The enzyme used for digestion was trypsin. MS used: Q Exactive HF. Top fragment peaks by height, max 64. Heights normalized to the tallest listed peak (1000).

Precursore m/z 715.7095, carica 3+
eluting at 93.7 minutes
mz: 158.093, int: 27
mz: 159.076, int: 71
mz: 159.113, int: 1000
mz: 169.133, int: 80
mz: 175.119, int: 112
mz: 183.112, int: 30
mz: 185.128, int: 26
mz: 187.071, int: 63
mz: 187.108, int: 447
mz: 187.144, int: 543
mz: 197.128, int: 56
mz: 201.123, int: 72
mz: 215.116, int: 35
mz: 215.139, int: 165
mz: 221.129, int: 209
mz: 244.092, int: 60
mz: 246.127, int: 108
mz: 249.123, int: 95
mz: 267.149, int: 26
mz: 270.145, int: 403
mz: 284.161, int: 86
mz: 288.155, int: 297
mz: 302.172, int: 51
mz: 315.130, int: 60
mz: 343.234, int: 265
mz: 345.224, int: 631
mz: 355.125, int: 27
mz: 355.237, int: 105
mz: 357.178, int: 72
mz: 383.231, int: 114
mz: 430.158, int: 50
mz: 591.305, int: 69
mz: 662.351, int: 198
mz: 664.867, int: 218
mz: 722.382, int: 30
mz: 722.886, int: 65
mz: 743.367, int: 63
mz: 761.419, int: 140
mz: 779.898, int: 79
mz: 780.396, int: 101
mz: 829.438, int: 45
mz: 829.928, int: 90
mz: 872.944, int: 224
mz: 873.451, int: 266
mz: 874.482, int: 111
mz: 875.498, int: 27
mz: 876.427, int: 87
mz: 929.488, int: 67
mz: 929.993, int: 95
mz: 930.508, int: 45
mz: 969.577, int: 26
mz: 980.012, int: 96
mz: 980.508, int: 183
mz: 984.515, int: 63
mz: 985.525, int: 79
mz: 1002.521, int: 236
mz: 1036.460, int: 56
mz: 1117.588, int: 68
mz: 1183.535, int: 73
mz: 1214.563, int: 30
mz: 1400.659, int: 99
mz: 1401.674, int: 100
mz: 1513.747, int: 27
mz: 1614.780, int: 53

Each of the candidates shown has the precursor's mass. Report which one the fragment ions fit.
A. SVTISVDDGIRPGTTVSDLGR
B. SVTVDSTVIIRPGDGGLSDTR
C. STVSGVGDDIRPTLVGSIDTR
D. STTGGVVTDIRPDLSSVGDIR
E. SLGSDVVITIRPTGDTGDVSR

Candidate A. b and y ions matched to peaks: 12 for A, 6 for B, 4 for C, 1 for D and 2 for E.

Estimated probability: 99%
Interpreted peaks: 158.093 = y1-NH3; 159.076 = internal GT; 159.113 = a2; 175.119 = y1; 183.112 = internal VT-H2O; 187.108 = b2; 187.144 = internal TI-CO; 197.128 = internal TI-H2O; 201.123 = internal VT; 215.116 = y2-NH3; 215.139 = internal TI; 270.145 = b3-H2O; 284.161 = internal TIS-H2O; 288.155 = b3; 302.172 = internal TIS; 345.224 = y3; 357.178 = internal PGTT; 383.231 = b4-H2O; 664.867 = y13^2+; 722.382 = y14^2+; 779.898 = y15^2+; 780.396 = y15^2+ isotope; 829.438 = y16^2+; 872.944 = y17^2+; 873.451 = y17^2+ isotope; 929.488 = y18^2+; 929.993 = y18^2+ isotope; 980.012 = y19^2+; 980.508 = y19^2+ isotope; 984.515 = y10-H2O; 1002.521 = y10